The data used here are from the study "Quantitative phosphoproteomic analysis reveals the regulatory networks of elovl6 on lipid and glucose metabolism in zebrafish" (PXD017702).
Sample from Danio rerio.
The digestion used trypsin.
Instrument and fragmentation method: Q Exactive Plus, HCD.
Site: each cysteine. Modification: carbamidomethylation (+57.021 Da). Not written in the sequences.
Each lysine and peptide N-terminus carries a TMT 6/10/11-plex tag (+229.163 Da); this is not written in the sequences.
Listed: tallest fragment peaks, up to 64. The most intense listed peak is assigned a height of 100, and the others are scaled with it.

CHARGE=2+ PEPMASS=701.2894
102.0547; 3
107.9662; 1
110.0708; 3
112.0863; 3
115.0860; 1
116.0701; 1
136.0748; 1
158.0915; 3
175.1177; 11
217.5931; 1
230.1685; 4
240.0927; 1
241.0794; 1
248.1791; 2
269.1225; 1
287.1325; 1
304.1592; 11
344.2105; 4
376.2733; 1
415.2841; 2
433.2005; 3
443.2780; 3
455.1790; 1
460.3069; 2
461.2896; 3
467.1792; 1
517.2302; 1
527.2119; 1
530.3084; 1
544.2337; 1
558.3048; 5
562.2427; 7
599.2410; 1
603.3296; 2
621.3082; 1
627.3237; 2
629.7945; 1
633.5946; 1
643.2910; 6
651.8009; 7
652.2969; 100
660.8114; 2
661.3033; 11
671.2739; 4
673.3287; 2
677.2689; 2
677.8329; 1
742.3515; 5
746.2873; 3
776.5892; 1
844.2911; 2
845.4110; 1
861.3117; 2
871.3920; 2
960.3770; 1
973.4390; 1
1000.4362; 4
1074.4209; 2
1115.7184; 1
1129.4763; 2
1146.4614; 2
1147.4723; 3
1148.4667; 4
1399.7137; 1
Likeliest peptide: NVDS[Phospho]DEEER
Estimated confidence: very high
Mods: phosphorylation on S4 | Formula: C49[13C]4H86N14[15N]O27P | Error: -1.2 ppm | Intensity explained: 69% | Bonds covered: 8 of 8 | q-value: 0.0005 | Protein's organism: Danio rerio | Stretches of unproven order: none
What each peak is: 652.2969 (prec-H3PO4++) | 304.1592 (y2) | 175.1177 (y1) | 562.2427 (y4) | 558.3048 (b3) | 742.3515 (b5-H3PO4) | 344.2105 (b1) | 1000.4362 (b7-H3PO4) | 230.1685 (tag ion) | 102.0547 (immonium E) | 112.0863 (immonium R-NH3) | 746.2873 (y6-H3PO4) | 443.2780 (b2) | 433.2005 (y3) | 158.0915 (y1-NH3) | 871.3920 (b6-H3PO4) | 677.2689 (y5) | 861.3117 (y7-H3PO4) | 627.3237 (b4-H3PO4) | 415.2841 (a2) | 1129.4763 (b8-H3PO4) | 544.2337 (y4-H2O) | 287.1325 (y2-NH3) | 530.3084 (a3) | 960.3770 (y8-H3PO4)